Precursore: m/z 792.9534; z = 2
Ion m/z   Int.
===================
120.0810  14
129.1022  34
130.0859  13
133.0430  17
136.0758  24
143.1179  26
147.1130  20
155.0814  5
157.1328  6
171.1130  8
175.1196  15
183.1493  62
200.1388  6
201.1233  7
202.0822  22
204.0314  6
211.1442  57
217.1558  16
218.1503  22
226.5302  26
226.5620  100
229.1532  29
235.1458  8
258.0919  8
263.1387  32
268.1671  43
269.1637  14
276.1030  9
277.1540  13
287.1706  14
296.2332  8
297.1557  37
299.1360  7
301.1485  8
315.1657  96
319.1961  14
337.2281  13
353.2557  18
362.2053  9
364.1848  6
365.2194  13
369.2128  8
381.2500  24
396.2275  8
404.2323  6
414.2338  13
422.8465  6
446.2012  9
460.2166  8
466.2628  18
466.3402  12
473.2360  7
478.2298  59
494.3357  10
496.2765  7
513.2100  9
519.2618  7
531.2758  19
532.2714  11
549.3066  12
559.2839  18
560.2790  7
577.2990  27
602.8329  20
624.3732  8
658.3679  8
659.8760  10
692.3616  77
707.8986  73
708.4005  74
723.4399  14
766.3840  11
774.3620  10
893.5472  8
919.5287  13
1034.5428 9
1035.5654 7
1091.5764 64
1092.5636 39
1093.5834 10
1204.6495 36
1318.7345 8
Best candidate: GLPLIGDKVPEFTAK
How sure: firm
Modifications: none
Chemical formula: C74H121N17O21
Calculated monoisotopic mass: 1583.8923 Da
Explained intensity: 43%
Protein: Peroxiredoxin (CBS1_06530, A0AAE5XBZ0)
Location: 2-16
Neutral mass: 1583.892 Da
Peak assignments: 120.0810 imm(F), 129.1022 y1-H2O, 130.0859 y1-NH3, 143.1179 a2, 147.1130 y1, 171.1130 b2, 200.1388 y2-H2O, 201.1233 y2-NH3, 218.1503 y2, 268.1671 b3, 301.1485 internal GDK, 319.1961 y3, 353.2557 a4, 381.2500 b4, 414.2338 internal IGDK, 466.2628 y4, 466.3402 a5, 494.3357 b5, 496.2765 internal PLIGD, 577.2990 y5-H2O, 602.8329 y11^2+, 624.3732 internal PLIGDK, 692.3616 y6, 707.8986 y13^2+, 708.4005 y13^2+ isotope, 893.5472 b9, 919.5287 y8, 1034.5428 y9, 1091.5764 y10, 1204.6495 y11

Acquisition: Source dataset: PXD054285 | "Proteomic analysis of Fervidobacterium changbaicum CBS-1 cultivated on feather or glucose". Sample origin: Fervidobacterium changbaicum. The sample: strain: CBS-1; genome: CP026721. For digestion, trypsin was used. Run on Orbitrap Exploris 480.